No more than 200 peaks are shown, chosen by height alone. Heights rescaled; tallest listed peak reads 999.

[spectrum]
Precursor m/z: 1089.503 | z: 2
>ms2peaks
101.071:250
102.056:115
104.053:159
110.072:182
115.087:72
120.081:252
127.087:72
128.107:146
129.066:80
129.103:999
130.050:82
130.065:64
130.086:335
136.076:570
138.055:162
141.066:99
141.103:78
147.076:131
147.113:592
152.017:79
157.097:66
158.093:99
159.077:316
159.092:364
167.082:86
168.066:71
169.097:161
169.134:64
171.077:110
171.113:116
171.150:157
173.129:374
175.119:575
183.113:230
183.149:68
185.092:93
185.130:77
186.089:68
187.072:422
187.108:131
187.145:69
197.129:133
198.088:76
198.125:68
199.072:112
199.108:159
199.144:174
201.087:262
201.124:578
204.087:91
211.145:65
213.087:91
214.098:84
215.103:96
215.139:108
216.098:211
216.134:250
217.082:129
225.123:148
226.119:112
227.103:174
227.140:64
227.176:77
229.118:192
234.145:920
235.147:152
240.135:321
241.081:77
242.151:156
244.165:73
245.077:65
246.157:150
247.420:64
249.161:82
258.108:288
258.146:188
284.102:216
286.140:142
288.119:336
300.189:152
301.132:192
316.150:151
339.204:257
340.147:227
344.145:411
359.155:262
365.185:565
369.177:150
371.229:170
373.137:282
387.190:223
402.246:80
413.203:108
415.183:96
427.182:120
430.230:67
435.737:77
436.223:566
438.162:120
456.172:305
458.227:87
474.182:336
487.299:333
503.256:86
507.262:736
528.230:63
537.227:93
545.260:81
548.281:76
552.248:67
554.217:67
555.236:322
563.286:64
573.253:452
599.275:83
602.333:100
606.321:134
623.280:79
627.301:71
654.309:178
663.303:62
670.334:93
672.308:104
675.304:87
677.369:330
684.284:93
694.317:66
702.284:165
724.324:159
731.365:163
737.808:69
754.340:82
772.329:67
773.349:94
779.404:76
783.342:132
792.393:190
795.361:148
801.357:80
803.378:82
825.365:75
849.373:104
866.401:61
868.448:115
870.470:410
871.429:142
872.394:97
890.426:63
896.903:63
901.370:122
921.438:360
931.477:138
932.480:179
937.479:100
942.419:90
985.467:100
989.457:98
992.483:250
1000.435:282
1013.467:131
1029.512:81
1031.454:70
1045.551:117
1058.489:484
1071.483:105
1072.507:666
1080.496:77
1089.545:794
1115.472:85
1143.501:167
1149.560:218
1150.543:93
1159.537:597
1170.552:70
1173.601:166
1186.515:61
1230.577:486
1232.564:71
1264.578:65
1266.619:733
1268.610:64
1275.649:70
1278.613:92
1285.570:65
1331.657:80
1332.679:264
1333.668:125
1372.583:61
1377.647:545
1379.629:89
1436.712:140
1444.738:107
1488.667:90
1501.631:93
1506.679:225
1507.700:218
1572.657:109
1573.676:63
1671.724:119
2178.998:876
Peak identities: 147.113: y1, 234.145: y2, 365.185: y3, 436.223: y4, 507.262: y5, 606.321: y6, 677.369: y7, 792.393: y8, 921.438: y9, 1058.489: y10, 1159.537: y11, 1230.577: y12, 1377.647: y13, 1506.679: y14, 803.378: y15(2+), 989.457: y19(2+), 201.124: b2, 258.146: b3, 387.190: b4, 458.227: b5, 573.253: b6, 801.357: b8, 1501.631: b14, 129.103: y1-H2O, 130.086: y1-NH3, 216.134: y2-H2O, 1488.667: y14-H2O, 1031.454: y20-NH3(2+), 183.113: b2-H2O, 240.135: b3-H2O, 369.177: b4-H2O, 555.236: b6-H2O, 654.309: b7-H2O, 783.342: b8-H2O, 173.129: a2, 430.230: a5, 545.260: a6, 1080.496: parent-H2O(2+), 242.151: int. AVA, 258.108: int. GEA, 286.140: int. ADV, 288.119: int. TGE, 344.145: int. DVE, 359.155: int. TGEA, 373.137: int. GEAD, 415.183: int. EADV, 102.056: Imm-E, 104.053: Imm-M, 110.072: Imm-H, 120.081: Imm-F, 235.147: y2 13C
Putative peptide: VTGEADVEFATHEDAVAAMSK
Estimated confidence: 0.99
Other contenders: -
Modified residues: none
Formula: C92H144N24O35S
Share of listed intensity explained: 41%
Source protein: Heterogeneous nuclear ribonucleoprotein H (HNRNPH1, P31943)
Location: 327-347
Measured neutral mass: 2176.991 Da

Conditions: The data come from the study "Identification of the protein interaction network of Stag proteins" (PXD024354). The sample analysed here came from Homo sapiens. Conditions of this sample: strain: HCT116 RAD21-mAID-mClover OsTIR1; material: chromatin-bound protein immunoprecipitate. Protease for the digest: trypsin. Recorded on Q Exactive. Multiply charged fragments may be listed at their singly charged m/z, since the data were charge-deconvoluted.